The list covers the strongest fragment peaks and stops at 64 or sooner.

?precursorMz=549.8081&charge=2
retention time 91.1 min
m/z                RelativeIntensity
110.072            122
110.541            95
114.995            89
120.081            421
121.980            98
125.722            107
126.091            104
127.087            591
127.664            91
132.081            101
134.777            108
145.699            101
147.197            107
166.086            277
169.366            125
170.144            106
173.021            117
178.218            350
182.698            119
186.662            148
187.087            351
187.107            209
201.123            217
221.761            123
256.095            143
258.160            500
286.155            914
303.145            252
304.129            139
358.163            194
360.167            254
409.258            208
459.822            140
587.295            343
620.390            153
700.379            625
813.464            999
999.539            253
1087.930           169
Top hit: VWIINIGHF
Est. probability: 60%
Lower-ranked matches: VWLINIGHF, 35%
Fragment assignments under the best match: 166.09 y1, 303.15 y2, 360.17 y3, 587.30 y5, 700.38 y6, 813.46 y7, 999.54 y8, 286.16 b2, 258.16 a2, 110.07 H immonium, 120.08 F immonium

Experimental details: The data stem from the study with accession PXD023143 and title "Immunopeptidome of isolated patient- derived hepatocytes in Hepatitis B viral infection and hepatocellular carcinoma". The sample analysed here came from Homo sapiens. The study maps HLA class I peptides presented by primary hepatocytes isolated from liver tissue of patients with HBV infection and/or hepatocellular carcinoma, to find HBV-derived and tumour-associated antigen peptides for immunotherapy. Hepatocytes from tumour-free and tumour tissues were isolated without perfusion, HLA-I complexes were immunoprecipitated, and the eluted peptides were identified by LC-MS/MS. Sample details: extract: HLA-I bound peptides (immunoprecipitation). Prep note: protease digestion skipped. Acquired on Orbitrap Fusion Lumos with HCD.